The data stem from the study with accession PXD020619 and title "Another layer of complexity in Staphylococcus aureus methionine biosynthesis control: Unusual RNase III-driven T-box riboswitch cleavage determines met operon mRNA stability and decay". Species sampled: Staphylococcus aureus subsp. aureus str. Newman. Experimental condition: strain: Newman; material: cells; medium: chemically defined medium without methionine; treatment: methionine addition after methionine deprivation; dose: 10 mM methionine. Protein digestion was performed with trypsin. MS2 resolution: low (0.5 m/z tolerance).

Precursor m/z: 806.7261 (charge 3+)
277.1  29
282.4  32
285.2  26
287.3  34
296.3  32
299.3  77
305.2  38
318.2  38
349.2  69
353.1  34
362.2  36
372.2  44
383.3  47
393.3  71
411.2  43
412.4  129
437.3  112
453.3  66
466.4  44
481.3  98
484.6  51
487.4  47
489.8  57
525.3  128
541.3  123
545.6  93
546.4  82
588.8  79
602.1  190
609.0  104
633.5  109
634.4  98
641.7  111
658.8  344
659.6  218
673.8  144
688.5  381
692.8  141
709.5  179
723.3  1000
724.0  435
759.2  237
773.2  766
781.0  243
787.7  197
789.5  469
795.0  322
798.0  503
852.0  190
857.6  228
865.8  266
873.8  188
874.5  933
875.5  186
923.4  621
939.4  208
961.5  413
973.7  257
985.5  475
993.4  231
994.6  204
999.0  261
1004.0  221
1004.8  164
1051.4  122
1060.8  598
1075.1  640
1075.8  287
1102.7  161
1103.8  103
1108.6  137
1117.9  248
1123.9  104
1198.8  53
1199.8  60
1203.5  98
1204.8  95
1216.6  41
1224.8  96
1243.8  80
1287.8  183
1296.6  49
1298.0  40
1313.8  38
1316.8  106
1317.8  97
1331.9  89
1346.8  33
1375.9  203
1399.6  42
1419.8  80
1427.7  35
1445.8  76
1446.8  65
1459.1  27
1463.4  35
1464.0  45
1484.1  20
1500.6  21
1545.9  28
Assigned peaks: 299.3 y2, 412.4 y3, 487.4 y8^2, 541.3 y4, 658.8 b10^2, 688.5 y5, 723.3 b11^2, 773.2 b12^2, 795.0 y13^2, 865.8 b14^2, 874.5 y7, 875.5 y7 isotope, 939.4 b15^2, 973.7 y8, 985.5 y16^2, 993.4 b7, 1004.0 b16^2, 1060.8 b17^2, 1102.7 y9, 1103.8 y9 isotope, 1117.9 b18^2, 1203.5 b9, 1316.8 b10, 1317.8 b10 isotope, 1427.7 b11-H2O, 1445.8 b11, 1446.8 b11 isotope
Call: VWYHDEYPLIEVGEFELNR[Label:13C(6)15N(4)] (firm, 99%)
Modified residues: a heavy SILAC label on R19; Cleavages seen: 12 of 18; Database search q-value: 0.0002; Measured neutral mass: 2417.156 Da; Stretches of unproven order: V1-Y3, H4-E6, P8-L9, G13-E14